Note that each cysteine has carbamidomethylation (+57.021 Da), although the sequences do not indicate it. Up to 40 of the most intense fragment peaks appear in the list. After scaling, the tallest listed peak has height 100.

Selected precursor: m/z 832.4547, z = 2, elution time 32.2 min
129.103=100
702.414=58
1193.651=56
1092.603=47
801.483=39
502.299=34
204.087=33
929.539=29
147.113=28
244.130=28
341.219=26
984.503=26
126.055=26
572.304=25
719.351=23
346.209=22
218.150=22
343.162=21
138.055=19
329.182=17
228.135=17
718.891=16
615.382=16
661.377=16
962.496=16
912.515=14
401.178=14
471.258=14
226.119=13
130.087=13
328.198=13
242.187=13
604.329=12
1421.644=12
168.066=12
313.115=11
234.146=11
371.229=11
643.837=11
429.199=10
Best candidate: LNDKTYQVSLGVQAK
Assignment confidence: firm
Modifications: none; Theoretical neutral mass: 1662.8941 Da; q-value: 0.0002; From protein: Tropomyosin-1-like (LOC116307355, A0A6P8J928)
Peak identities:
147.113,y1
218.150,y2
346.209,y3
502.299,y5
615.382,y6
702.414,y7
801.483,y8
929.539,y9
1092.603,y10
1193.651,y11
661.377,y12++
718.891,y13++
228.135,b2
343.162,b3
471.258,b4
572.304,b5
962.496,b8
129.103,y1-H2O
130.087,y1-NH3
328.198,y3-H2O
329.182,y3-NH3
912.515,y9-NH3
244.130,int DK

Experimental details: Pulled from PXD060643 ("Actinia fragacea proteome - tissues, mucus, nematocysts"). The sample was prepared from Actinia fragacea. Experimental condition: extract: SDT buffer protein extract, trypsin digest. The protein sample was treated with trypsin for digestion. Precursors were fragmented using HCD; instrument: Q Exactive HF.